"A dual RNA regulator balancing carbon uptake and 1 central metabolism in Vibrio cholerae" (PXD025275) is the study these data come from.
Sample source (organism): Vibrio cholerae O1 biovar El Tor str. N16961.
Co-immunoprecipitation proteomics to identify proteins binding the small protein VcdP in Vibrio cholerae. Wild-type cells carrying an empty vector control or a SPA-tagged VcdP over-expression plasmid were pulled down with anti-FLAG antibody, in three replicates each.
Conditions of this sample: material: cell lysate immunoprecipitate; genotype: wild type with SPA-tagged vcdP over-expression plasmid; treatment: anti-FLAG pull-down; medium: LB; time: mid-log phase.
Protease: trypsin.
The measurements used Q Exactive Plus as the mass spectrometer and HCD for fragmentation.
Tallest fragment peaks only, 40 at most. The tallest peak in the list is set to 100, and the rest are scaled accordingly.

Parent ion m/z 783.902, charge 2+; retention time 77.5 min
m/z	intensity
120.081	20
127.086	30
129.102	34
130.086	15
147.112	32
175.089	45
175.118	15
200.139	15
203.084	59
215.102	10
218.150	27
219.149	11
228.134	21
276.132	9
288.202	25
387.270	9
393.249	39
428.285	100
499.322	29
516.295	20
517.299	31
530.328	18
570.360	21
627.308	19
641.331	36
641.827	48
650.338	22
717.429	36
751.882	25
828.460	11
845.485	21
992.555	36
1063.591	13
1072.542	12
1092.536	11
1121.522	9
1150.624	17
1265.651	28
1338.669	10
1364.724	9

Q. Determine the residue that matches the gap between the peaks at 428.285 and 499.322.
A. Delta = 71.037; match: alanine (A) (residue mass 71.037).

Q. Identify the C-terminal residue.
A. Lysine (K)

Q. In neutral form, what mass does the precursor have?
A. With 1.00728 as the proton mass, (m/z − 1.00728) × 2 = 1565.789 Da.

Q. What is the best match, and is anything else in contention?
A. AMVDSAFQFAAPIAK
Estimated confidence: 0.99
Runners-up: none

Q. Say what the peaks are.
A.
y1+: 147.112
y2+: 218.150
y4+: 428.285
y5+: 499.322
y6+: 570.360
y7+: 717.429
y8+: 845.485
y9+: 992.555
y10+: 1063.591
y11+: 1150.624
y12+: 1265.651
y13+: 1364.724
b2+: 203.084
y1-H2O+: 129.102
y1-NH3+: 130.086
y2-H2O+: 200.139
y8-NH3+: 828.460
a2+: 175.089
internal-VD: 215.102
internal-FQ: 276.132
Imm-F: 120.081

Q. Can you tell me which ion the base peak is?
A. That's y4+ at m/z 428.285, in other words the last 4 residues (PIAK), charge 1+.

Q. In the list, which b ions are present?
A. b2.

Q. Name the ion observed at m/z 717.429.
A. Ion: y7+. m/z: 717.429. Corresponds to the last 7 residues (FAAPIAK), charge 1+.

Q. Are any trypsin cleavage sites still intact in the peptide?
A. There are none.